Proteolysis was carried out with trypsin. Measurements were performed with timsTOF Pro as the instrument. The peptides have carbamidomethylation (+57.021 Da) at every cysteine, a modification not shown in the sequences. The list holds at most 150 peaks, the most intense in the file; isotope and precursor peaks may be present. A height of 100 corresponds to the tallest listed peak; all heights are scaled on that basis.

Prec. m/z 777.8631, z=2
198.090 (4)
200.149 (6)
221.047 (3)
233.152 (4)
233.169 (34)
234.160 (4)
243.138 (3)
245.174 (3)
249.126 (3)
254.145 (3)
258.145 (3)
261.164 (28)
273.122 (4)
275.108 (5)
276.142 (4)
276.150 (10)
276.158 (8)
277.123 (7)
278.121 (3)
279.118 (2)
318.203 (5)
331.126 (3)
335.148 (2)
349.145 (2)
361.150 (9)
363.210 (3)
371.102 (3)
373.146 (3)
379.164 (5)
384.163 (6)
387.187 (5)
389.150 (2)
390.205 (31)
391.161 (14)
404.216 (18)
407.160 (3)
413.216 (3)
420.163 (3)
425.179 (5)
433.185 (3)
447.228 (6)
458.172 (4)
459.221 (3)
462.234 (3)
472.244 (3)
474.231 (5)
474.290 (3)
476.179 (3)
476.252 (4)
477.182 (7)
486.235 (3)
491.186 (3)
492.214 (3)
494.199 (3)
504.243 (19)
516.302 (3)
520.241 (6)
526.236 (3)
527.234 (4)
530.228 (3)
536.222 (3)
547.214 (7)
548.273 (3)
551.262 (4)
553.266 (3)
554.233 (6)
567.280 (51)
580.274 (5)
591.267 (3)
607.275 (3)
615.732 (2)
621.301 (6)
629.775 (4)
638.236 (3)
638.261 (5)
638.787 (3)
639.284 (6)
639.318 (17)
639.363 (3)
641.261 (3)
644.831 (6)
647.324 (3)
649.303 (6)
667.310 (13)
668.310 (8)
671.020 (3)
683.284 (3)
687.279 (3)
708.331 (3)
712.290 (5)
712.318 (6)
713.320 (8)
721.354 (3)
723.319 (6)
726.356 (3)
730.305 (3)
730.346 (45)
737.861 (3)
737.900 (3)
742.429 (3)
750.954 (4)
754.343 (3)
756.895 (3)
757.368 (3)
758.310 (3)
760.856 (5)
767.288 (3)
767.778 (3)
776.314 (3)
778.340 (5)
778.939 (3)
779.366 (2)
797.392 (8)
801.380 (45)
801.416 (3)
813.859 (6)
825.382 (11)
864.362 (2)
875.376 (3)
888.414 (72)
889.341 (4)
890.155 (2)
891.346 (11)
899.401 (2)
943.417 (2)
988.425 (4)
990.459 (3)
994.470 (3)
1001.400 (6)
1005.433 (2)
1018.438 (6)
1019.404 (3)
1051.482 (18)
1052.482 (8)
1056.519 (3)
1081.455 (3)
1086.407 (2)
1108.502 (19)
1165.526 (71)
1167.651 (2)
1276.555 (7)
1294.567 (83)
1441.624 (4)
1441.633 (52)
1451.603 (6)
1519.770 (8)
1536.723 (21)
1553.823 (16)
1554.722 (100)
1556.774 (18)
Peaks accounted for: 1554.72 precursor, 1294.57 y11, 888.41 y7, 1165.53 y10, 567.28 y4, 730.35 y5, 801.38 y6, 233.17 a2, 390.21 b3, 261.16 b2, 1108.50 y9, 504.24 b5, 1051.48 y8, 404.22 y3, 639.32 a6, 391.16 int FEGG, 667.31 b6, 825.38 b8, 668.31 b6 13C, 276.16 y2, 797.39 a8, 713.32 y5-NH3, 1052.48 y8 13C, 1276.56 y11-H2O, 649.30 b6-H2O, 447.23 b4, 639.28 y11-NH3^2+, 712.32 y12-H2O^2+, 379.16 int GYSA, 387.19 y3-NH3, 476.25 a5, 1441.62 y12, 486.24 b5-H2O, 258.15 y2-H2O, 526.24 y8^2+, 638.79 y11-H2O^2+, 754.34 b7, 407.16 int EGGY
Rank 1: LFEGGYSAYYQEK - 99%
Chemical formula: C73H99N15O23; Monoisotopic mass: 1553.7038 Da; Error: +5.0 ppm; Explained intensity: 60%; Bonds covered: 11 of 12; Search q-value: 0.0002; Precursor neutral mass: 1553.712 Da